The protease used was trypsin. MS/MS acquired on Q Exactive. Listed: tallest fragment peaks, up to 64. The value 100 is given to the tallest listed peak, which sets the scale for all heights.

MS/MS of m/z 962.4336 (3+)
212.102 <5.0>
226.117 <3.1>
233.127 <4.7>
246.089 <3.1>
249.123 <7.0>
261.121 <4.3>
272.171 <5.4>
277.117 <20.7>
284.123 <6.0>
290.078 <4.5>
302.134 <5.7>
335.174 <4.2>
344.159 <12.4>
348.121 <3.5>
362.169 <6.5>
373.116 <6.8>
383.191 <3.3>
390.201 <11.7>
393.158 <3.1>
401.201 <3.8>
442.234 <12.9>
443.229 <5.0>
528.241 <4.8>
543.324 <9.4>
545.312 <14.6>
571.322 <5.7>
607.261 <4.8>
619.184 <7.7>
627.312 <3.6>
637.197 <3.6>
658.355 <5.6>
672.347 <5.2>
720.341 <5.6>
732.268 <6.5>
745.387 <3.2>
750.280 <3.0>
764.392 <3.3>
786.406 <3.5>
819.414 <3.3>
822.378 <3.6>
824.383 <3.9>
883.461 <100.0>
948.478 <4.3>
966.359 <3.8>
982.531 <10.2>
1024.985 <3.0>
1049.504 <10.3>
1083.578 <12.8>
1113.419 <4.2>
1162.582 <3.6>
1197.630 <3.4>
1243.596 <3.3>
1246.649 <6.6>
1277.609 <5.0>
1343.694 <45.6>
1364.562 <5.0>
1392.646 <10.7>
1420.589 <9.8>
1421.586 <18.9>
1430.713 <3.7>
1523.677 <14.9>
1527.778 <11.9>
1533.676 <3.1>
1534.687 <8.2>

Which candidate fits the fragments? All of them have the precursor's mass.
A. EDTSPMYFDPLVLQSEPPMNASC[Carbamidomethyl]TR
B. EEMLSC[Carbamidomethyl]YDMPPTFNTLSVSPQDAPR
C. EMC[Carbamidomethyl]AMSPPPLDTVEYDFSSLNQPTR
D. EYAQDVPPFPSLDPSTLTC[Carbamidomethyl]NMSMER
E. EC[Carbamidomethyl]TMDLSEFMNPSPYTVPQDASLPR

E, sequence EC[Carbamidomethyl]TMDLSEFMNPSPYTVPQDASLPR. Compare the matched b and y ions: 0 for A, 2 for B, 0 for C, 0 for D and 20 for E.

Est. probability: 99%
Marked peaks: 272.171 y2 | 543.324 y5 | 658.355 y6 | 786.406 y7 | 883.461 y8 | 442.234 y8^2 | 982.531 y9 | 1083.578 y10 | 1246.649 y11 | 1343.694 y12 | 672.347 y12^2 | 1430.713 y13 | 1527.778 y14 | 764.392 y14^2 | 1024.985 y18^2 | 290.078 b2 | 637.197 b5 | 750.280 b6 | 966.359 b8 | 1113.419 b9 | 373.116 b3-18 | 619.184 b5-18 | 732.268 b6-18 | 212.102 NP internal | 226.117 PQ internal | 233.127 PY-28 internal | 246.089 MN internal | 249.123 EF-28 internal | 261.121 PY internal | 277.117 EF internal | 344.159 PYT-18 internal | 348.121 TMD internal | 362.169 PYT internal | 393.158 FMN internal